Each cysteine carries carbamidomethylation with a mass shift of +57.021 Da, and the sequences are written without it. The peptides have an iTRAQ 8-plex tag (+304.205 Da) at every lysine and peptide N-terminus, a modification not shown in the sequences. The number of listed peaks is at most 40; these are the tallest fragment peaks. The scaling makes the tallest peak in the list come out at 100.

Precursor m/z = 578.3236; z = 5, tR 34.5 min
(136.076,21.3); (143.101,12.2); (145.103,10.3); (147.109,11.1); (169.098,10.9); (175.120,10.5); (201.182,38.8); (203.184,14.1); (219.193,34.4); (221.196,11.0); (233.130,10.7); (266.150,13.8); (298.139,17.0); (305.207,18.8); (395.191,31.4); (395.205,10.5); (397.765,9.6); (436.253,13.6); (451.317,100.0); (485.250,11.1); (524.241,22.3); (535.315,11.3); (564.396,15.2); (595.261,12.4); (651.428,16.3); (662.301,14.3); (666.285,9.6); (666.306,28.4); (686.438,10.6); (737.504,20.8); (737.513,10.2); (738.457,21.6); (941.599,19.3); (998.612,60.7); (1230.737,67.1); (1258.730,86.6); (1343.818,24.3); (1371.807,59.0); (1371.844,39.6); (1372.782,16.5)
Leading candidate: KGFGPYLPPAEEAAISSLK
Match confidence: 99%
PTMs: only the fixed ones | Formula: C113[13C]21H215N30[15N]3O36 | Calculated mass: 2886.6623 Da | Precursor mass error: -27.9 ppm | Cleavages seen: 10 of 18 | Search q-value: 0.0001
Fragment annotation:
(136.076,21.3) "immonium Y"; (143.101,12.2) "?"; (145.103,10.3) "?"; (147.109,11.1) "?"; (169.098,10.9) "?"; (175.120,10.5) "?"; (201.182,38.8) "?"; (203.184,14.1) "?"; (219.193,34.4) "?"; (221.196,11.0) "?"; (233.130,10.7) "?"; (266.150,13.8) "int(PPA)"; (298.139,17.0) "int(PAE)"; (305.207,18.8) "intact tag"; (395.191,31.4) "int(PPAE)"; (395.205,10.5) "?"; (397.765,9.6) "b2++"; (436.253,13.6) "?"; (451.317,100.0) "y1+"; (485.250,11.1) "?"; (524.241,22.3) "?"; (535.315,11.3) "?"; (564.396,15.2) "y2+"; (595.261,12.4) "int(PPAEEA)"; (651.428,16.3) "y3+"; (662.301,14.3) "?"; (666.285,9.6) "?"; (666.306,28.4) "?"; (686.438,10.6) "?"; (737.504,20.8) "?"; (737.513,10.2) "b1+"; (738.457,21.6) "y4+"; (941.599,19.3) "b3+"; (998.612,60.7) "b4+"; (1230.737,67.1) "a6+"; (1258.730,86.6) "b6+"; (1343.818,24.3) "a7+"; (1371.807,59.0) "b7+"; (1371.844,39.6) "?"; (1372.782,16.5) "?"

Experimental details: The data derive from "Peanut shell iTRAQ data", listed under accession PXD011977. Sample origin: Arachis hypogaea. Conditions of this sample: run type: fraction series; material: shell; extract: high-pH reversed-phase peptide fraction; itraq channels: mixed treatment conditions. Enzymatic digestion was performed using trypsin. Measurements were performed with TripleTOF 5600 as the instrument.